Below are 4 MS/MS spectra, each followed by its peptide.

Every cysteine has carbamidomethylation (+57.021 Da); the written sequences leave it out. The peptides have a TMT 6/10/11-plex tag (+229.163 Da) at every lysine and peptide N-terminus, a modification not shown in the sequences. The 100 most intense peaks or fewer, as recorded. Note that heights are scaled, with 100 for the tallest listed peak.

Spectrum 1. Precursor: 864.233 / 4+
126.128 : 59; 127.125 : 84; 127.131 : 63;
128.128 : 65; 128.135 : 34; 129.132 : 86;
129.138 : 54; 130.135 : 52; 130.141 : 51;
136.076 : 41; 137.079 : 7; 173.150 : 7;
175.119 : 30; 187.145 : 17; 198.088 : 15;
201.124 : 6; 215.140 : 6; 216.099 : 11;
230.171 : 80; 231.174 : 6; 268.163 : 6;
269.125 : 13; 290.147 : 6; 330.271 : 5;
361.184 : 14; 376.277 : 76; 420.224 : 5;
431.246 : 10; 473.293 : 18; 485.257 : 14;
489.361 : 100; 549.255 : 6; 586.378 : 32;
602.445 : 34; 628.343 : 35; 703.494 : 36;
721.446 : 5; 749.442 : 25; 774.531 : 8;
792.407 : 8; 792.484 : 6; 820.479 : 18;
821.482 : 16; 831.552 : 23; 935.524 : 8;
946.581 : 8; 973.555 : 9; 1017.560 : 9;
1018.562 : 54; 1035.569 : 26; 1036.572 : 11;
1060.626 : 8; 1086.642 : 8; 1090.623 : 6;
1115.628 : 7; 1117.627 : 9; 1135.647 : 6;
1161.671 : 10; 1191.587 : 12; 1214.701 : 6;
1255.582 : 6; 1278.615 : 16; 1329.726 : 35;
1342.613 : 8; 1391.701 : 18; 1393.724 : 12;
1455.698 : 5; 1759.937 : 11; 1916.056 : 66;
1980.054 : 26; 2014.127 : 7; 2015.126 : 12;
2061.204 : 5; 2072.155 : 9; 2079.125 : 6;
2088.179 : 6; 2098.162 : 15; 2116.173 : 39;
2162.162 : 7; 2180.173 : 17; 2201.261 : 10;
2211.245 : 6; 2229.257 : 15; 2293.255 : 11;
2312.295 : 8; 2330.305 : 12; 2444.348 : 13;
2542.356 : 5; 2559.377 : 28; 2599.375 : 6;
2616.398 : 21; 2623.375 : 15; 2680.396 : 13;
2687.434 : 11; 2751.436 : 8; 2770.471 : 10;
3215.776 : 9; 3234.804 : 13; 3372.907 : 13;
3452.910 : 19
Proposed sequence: GM(ox)DKMIQDGKGDVTITNDGATILK [0.95]
Identified fragments:
m/z 126.128: reporter ion
m/z 127.125: reporter ion
m/z 127.131: reporter ion
m/z 128.128: reporter ion
m/z 128.135: reporter ion
m/z 129.132: reporter ion
m/z 129.138: reporter ion
m/z 130.135: reporter ion
m/z 130.141: reporter ion
m/z 230.171: whole tag
m/z 231.174: whole tag M+1
m/z 376.277: y1
m/z 485.257: b3-CH4SO
m/z 489.361: y2
m/z 549.255: b3
m/z 602.445: y3
m/z 703.494: y4
m/z 774.531: y5
m/z 831.552: y6
m/z 946.581: y7
m/z 973.555: b5-CH4SO
m/z 1060.626: y8
m/z 1086.642: b6-CH4SO
m/z 1161.671: y9
m/z 1214.701: b7-CH4SO
m/z 1329.726: b8-CH4SO
m/z 1393.724: b8
m/z 1916.056: b12-CH4SO
m/z 1980.054: b12
m/z 2015.126: b13-CH4SO
m/z 2061.204: y16
m/z 2079.125: b13
m/z 2116.173: b14-CH4SO
m/z 2162.162: b14-H2O
m/z 2180.173: b14
m/z 2229.257: b15-CH4SO
m/z 2293.255: b15
m/z 2330.305: b16-CH4SO
m/z 2444.348: b17-CH4SO
m/z 2559.377: b18-CH4SO
m/z 2616.398: b19-CH4SO
m/z 2623.375: b18
m/z 2680.396: b19
m/z 2687.434: b20-CH4SO
m/z 2751.436: b20

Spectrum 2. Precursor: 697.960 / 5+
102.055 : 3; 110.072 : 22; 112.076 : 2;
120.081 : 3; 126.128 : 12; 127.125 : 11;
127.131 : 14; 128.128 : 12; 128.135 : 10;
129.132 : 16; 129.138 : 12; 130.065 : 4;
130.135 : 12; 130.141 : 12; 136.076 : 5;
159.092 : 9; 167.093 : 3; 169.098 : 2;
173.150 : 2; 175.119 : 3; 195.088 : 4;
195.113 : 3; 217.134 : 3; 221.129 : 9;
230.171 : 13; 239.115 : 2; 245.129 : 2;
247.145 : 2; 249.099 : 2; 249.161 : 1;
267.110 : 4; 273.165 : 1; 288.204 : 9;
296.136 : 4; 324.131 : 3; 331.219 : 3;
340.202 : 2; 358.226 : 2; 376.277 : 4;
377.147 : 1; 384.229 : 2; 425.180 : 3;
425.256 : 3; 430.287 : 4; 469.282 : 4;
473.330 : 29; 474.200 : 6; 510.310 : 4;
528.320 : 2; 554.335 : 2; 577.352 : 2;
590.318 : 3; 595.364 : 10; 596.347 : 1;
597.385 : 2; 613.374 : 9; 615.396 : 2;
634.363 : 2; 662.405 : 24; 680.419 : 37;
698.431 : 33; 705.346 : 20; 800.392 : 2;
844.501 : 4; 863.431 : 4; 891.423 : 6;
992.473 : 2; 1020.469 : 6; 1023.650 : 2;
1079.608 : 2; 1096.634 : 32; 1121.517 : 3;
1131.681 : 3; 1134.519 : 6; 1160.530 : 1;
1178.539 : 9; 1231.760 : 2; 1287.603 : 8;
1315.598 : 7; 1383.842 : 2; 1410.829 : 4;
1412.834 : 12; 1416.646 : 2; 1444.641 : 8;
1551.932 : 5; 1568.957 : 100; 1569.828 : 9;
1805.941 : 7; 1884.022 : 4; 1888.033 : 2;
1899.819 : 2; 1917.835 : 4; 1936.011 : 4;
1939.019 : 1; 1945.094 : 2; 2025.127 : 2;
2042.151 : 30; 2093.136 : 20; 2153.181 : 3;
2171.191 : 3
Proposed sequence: TVCDWETGHEPFNDPALRGEKDPK [0.99]
Identified fragments:
m/z 102.055: E immonium
m/z 110.072: H immonium
m/z 120.081: F immonium
m/z 126.128: reporter ion
m/z 127.125: reporter ion
m/z 127.131: reporter ion
m/z 128.128: reporter ion
m/z 128.135: reporter ion
m/z 129.132: reporter ion
m/z 129.138: reporter ion
m/z 130.135: reporter ion
m/z 130.141: reporter ion
m/z 159.092: W immonium
m/z 167.093: int. GH-CO
m/z 169.098: int. PA
m/z 195.088: int. GH
m/z 217.134: int. PF-CO
m/z 230.171: whole tag
m/z 239.115: int. HE-CO
m/z 245.129: int. PF
m/z 249.099: int. HE-H2O
m/z 267.110: int. HE
m/z 296.136: int. TGH
m/z 324.131: int. GHE
m/z 331.219: b1
m/z 376.277: y1
m/z 377.147: int. FND
m/z 425.180: int. ETGH
m/z 430.287: b2
m/z 473.330: y2
m/z 474.200: int. WETG
m/z 590.318: b3
m/z 705.346: b4
m/z 863.431: a5
m/z 891.423: b5
m/z 992.473: a6
m/z 1020.469: b6
m/z 1121.517: b7
m/z 1131.681: y6
m/z 1160.530: b8-H2O
m/z 1178.539: b8
m/z 1287.603: a9
m/z 1315.598: b9
m/z 1383.842: y8-NH3
m/z 1416.646: a10
m/z 1444.641: b10
m/z 1551.932: y10-NH3
m/z 1568.957: y10
m/z 1899.819: b14-H2O
m/z 1917.835: b14
m/z 1945.094: y13
m/z 2025.127: y14-NH3
m/z 2042.151: y14
m/z 2153.181: y15-H2O
m/z 2171.191: y15

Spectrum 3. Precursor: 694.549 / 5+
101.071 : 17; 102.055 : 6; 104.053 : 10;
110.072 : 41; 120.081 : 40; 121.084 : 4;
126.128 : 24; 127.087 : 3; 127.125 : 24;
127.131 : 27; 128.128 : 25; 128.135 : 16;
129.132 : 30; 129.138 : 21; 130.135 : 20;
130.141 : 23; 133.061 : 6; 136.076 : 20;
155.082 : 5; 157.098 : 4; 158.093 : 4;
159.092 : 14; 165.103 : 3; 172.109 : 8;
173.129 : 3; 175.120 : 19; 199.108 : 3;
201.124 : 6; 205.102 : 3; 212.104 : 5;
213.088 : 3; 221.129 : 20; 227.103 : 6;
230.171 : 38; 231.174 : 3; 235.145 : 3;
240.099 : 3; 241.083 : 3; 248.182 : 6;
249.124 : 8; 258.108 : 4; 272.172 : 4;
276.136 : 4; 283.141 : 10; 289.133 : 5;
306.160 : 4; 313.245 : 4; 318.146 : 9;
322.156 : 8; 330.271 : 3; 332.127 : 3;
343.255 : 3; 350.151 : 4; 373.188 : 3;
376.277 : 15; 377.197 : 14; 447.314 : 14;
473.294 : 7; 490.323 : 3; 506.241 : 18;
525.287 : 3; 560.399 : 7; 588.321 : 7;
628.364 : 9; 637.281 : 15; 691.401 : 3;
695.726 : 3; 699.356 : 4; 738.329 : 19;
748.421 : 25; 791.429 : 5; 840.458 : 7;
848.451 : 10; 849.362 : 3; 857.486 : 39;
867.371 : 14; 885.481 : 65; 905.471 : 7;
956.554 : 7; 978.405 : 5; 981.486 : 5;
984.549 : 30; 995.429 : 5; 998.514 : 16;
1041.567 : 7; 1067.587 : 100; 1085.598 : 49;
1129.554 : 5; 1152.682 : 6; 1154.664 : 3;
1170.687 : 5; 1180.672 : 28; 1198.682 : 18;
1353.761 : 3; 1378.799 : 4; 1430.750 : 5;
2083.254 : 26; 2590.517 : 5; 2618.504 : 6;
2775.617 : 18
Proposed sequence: FLSNGHVTIPGQQDKDMFQETMEAMR [0.98]
Identified fragments:
m/z 101.071: Q immonium
m/z 102.055: E immonium
m/z 104.053: M immonium
m/z 110.072: H immonium
m/z 120.081: F immonium
m/z 121.084: F immonium M+1
m/z 126.128: reporter ion
m/z 127.087: int. PG-CO
m/z 127.125: reporter ion
m/z 127.131: reporter ion
m/z 128.128: reporter ion
m/z 128.135: reporter ion
m/z 129.132: reporter ion
m/z 129.138: reporter ion
m/z 130.135: reporter ion
m/z 130.141: reporter ion
m/z 155.082: int. PG
m/z 158.093: y1-NH3
m/z 173.129: int. LS-CO
m/z 175.120: y1
m/z 201.124: int. LS
m/z 230.171: whole tag
m/z 231.174: whole tag M+1
m/z 240.099: int. QE-H2O
m/z 258.108: int. QE
m/z 276.136: int. FQ
m/z 283.141: int. PGQ
m/z 289.133: y2-NH3
m/z 306.160: y2
m/z 332.127: int. MEA
m/z 377.197: y3
m/z 473.294: int. DK
m/z 490.323: b2
m/z 506.241: y4
m/z 588.321: int. DKD
m/z 637.281: y5
m/z 691.401: b4
m/z 738.329: y6
m/z 748.421: b5
m/z 849.362: y7-H2O
m/z 857.486: a6
m/z 867.371: y7
m/z 885.481: b6
m/z 956.554: a7
m/z 978.405: y8-NH3
m/z 984.549: b7
m/z 995.429: y8
m/z 1067.587: b8-H2O
m/z 1085.598: b8
m/z 1170.687: a9
m/z 1180.672: b9-H2O
m/z 1198.682: b9

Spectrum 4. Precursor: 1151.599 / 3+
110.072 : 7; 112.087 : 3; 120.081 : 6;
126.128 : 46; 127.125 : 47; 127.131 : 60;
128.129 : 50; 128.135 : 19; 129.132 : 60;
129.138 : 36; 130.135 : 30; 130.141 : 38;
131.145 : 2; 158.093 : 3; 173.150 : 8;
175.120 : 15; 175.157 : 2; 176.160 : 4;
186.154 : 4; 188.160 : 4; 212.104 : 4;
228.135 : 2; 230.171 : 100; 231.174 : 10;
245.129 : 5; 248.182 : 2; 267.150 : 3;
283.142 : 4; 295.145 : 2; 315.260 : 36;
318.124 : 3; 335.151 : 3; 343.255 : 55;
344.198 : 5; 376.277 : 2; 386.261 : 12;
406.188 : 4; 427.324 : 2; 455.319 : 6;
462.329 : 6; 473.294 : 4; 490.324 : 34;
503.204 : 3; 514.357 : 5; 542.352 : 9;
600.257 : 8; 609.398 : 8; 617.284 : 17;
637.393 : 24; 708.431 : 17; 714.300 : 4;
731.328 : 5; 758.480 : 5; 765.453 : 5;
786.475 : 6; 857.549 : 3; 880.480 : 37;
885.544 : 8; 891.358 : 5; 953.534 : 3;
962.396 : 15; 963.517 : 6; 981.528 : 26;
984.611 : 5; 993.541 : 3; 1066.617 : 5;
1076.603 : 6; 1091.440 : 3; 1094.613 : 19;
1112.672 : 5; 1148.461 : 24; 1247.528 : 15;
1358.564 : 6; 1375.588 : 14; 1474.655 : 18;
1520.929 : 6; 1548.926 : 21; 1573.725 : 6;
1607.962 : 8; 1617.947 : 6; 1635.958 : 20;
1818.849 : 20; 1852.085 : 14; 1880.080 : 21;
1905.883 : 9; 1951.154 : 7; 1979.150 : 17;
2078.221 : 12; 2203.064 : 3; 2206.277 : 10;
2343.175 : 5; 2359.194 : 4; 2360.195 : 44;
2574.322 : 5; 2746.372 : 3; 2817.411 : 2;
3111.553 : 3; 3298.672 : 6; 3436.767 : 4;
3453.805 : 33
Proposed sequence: IFFAGDTIPKSPFVVQVGEACNPNACR [0.99]
Identified fragments:
m/z 112.087: R-NH3 immonium
m/z 120.081: F immonium
m/z 126.128: reporter ion
m/z 127.125: reporter ion
m/z 127.131: reporter ion
m/z 128.129: reporter ion
m/z 128.135: reporter ion
m/z 129.132: reporter ion
m/z 129.138: reporter ion
m/z 130.135: reporter ion
m/z 130.141: reporter ion
m/z 131.145: reporter ion
m/z 158.093: y1-NH3
m/z 175.120: y1
m/z 212.104: int. NP
m/z 228.135: int. VQ
m/z 230.171: whole tag
m/z 231.174: whole tag M+1
m/z 245.129: int. PF
m/z 267.150: int. FF-CO
m/z 283.142: int. PNA
m/z 295.145: int. FF
m/z 315.260: a1
m/z 318.124: y2-NH3
m/z 335.151: y2
m/z 343.255: b1
m/z 344.198: int. PFV
m/z 406.188: y3
m/z 427.324: int. PK-CO
m/z 455.319: int. PK
m/z 462.329: a2
m/z 490.324: b2
m/z 503.204: y4-NH3
m/z 542.352: int. PKS
m/z 600.257: y5-NH3
m/z 609.398: a3
m/z 617.284: y5
m/z 637.393: b3
m/z 708.431: b4
m/z 714.300: y6-NH3
m/z 731.328: y6
m/z 765.453: b5
m/z 786.475: int. PKSPF
m/z 880.480: b6
m/z 885.544: int. PKSPFV
m/z 891.358: y7
m/z 953.534: a7
m/z 962.396: y8
m/z 963.517: b7-H2O
m/z 981.528: b7
m/z 1066.617: a8
m/z 1076.603: b8-H2O
m/z 1091.440: y9
m/z 1094.613: b8
m/z 1148.461: y10
m/z 1247.528: y11
m/z 1358.564: y12-NH3
m/z 1375.588: y12
m/z 1474.655: y13
m/z 1520.929: a10
m/z 1548.926: b10
m/z 1573.725: y14
m/z 1607.962: a11
m/z 1617.947: b11-H2O
m/z 1635.958: b11
m/z 1852.085: a13
m/z 1880.080: b13
m/z 1951.154: a14
m/z 1979.150: b14
m/z 2078.221: b15
m/z 2206.277: b16
m/z 2359.194: y19

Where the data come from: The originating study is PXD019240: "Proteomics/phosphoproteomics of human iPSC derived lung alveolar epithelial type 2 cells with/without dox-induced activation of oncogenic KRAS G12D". The sample was obtained from Homo sapiens. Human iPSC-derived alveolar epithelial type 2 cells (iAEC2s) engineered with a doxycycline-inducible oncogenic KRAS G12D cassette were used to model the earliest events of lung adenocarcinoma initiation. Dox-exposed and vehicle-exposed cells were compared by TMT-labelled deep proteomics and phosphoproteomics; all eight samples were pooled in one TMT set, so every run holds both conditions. Digestion: trypsin. Source instrument: Q Exactive HF-X. Fragments with a clear isotope pattern were recalculated as singly charged ions.